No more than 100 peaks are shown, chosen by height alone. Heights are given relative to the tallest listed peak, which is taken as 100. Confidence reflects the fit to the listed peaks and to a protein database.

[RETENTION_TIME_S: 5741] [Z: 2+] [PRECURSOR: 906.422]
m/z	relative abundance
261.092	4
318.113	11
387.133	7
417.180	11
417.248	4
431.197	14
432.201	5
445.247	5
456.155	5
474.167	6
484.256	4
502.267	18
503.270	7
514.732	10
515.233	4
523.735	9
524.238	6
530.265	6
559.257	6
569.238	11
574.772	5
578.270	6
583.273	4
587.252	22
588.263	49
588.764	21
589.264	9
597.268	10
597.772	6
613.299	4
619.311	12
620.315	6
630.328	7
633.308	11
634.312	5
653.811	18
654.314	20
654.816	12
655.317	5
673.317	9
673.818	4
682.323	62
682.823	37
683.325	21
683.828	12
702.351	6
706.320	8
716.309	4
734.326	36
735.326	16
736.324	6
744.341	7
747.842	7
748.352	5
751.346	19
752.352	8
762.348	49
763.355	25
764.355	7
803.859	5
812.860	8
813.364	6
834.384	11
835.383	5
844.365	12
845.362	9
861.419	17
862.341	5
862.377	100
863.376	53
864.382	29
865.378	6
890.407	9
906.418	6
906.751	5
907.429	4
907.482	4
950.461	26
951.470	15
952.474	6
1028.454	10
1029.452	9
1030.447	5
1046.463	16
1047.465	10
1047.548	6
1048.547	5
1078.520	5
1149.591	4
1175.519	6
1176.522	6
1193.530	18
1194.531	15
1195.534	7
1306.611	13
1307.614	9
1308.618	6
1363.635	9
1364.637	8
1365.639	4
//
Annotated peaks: 619.311 -> y6 | 950.461 -> y9 +PSF | 1078.520 -> y10 +Q | 387.133 -> b3 +C(+57.02)PE | 474.167 -> b4 +S | 587.252 -> b5 +L | 734.326 -> b6 +F | 862.377 -> b7 +Q | 1046.463 -> b9 +PS | 1193.530 -> b10 +F | 1306.611 -> b11 +L | 1363.635 -> b12 +G | 431.197 -> y4-H2O | 456.155 -> b4-H2O | 569.238 -> b5-H2O | 716.309 -> b6-H2O | 844.365 -> b7-H2O | 1028.454 -> b9-H2O | 1175.519 -> b10-H2O | 559.257 -> a5 | 706.320 -> a6 | 834.384 -> a7 | 906.418 -> parent^2 | 318.113 -> int GME | 417.180 -> int GMEV | 445.247 -> int PSFL | 502.267 -> int PSFLG | 633.308 -> int PSFLGM | 432.201 -> y4-H2O isotope | 503.270 -> int PSFLG isotope | 620.315 -> y6 isotope | 634.312 -> int PSFLGM isotope | 735.326 -> b6 isotope | 736.324 -> b6 2nd isotope | 835.383 -> a7 isotope | 845.362 -> b7-H2O isotope | 863.376 -> b7 isotope | 864.382 -> b7 2nd isotope | 865.378 -> b7 3rd isotope | 951.470 -> y9 isotope | 952.474 -> y9 2nd isotope | 1029.452 -> b9-H2O isotope | 1030.447 -> b9-H2O 2nd isotope | 1047.465 -> b9 isotope | 1176.522 -> b10-H2O isotope | 1194.531 -> b10 isotope | 1195.534 -> b10 2nd isotope | 1307.614 -> b11 isotope | 1308.618 -> b11 2nd isotope | 1364.637 -> b12 isotope | 1365.639 -> b12 2nd isotope
ID: C(+57.02)PESLFQPSFLGMEVA
Match confidence: high
PTMs: carbamidomethylation on C1; Calculated monoisotopic mass: 1810.8270 Da; Bond coverage: 9 of 15; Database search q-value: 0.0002; Precursor neutral mass: 1810.829 Da; Termini: one end was not made by the enzyme; Residues whose order the peaks leave open: C1-E3, P8-S9, M13-A16

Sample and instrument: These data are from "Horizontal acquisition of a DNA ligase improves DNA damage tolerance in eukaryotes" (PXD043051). Origin (species): Adineta vaga. The sample: material: whole animal soluble protein extract. The peptides result from digestion with trypsin. Analysis was carried out on timsTOF Pro.